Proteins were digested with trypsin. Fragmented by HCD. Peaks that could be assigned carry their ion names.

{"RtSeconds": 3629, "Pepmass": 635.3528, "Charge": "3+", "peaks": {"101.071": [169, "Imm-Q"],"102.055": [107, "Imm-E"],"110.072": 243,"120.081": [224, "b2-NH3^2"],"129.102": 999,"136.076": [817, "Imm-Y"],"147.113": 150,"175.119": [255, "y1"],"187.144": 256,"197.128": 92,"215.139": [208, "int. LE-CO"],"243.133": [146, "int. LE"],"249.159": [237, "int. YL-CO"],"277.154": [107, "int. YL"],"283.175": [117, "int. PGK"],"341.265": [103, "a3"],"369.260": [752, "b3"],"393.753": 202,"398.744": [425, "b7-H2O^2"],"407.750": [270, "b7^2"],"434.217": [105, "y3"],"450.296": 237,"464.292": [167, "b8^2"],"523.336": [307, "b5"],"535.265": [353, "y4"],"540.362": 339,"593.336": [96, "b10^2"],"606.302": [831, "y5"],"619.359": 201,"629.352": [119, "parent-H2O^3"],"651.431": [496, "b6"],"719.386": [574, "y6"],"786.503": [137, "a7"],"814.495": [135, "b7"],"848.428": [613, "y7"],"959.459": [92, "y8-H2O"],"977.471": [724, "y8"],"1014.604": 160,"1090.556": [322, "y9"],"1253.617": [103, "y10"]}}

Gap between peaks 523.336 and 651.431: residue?
Taking the difference yields 128.095, in agreement with lysine (K), residue mass 128.095.

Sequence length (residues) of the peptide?
The peptide is 16 residues long.

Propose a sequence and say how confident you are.
#1 RVLPGKYLEEIATQMR (prob. 0.99)

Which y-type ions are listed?
y1, y3, y4, y5, y6, y7, y8, y9 and y10.

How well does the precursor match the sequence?
A theoretical m/z of 635.3523 puts the error at +0.8 ppm.

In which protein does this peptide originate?
ATP-dependent 6-phosphofructokinase, platelet type (PFKP, Q01813), residues 481 to 496.

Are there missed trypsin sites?
2 missed, following R1 and K6.